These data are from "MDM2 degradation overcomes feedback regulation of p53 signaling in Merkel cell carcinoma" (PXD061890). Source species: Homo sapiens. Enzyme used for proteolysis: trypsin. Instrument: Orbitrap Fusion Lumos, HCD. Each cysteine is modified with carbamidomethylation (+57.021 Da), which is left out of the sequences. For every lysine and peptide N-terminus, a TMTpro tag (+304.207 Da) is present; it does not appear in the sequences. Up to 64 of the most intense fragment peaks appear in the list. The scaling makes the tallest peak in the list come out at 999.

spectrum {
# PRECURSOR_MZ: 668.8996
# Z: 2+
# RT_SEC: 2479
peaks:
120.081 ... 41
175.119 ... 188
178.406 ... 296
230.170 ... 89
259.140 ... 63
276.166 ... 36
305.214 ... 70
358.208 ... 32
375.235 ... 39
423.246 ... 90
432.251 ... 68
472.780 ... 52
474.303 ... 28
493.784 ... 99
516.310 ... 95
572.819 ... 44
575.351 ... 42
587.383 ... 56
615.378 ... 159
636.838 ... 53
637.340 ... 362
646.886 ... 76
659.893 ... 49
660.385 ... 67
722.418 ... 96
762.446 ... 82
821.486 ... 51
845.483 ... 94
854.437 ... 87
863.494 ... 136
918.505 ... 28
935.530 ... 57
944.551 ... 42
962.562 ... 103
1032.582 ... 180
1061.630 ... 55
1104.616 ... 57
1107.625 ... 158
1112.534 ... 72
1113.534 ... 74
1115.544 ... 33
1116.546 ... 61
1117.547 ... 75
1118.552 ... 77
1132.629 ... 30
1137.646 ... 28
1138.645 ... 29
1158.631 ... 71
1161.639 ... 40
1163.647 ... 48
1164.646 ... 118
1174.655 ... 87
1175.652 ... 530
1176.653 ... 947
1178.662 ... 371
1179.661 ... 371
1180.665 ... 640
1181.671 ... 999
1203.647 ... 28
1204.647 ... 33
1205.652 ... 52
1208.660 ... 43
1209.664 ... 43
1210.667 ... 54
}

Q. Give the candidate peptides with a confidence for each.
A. PNVFTVVTR
Match confidence: almost certain, 99%

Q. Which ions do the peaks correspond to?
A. 175.119 (y1), 615.378 (b3), 863.494 (b5), 962.562 (b6), 722.418 (y6), 516.310 (b2), 845.483 (b5-H2O), 762.446 (b4), 305.214 (intact tag), 660.385 (parent-NH3^2+), 259.140 (y2-NH3), 935.530 (y8), 587.383 (a3), 1061.630 (b7), 821.486 (y7), 659.893 (parent-H2O^2+), 944.551 (b6-H2O), 575.351 (y5), 120.081 (immonium F), 375.235 (y3), 276.166 (y2), 358.208 (y3-NH3), 918.505 (y8-NH3), 474.303 (y4)

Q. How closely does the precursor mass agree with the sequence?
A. Calculation gives m/z 668.8990, hence an error of +0.8 ppm.

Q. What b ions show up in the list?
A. b2, b3, b4, b5, b6 and b7.

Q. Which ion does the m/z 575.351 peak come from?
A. The ion y5 gives the peak at m/z 575.351; it corresponds to the last 5 residues (TVVTR), charge 1+.

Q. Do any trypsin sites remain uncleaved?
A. No missed sites.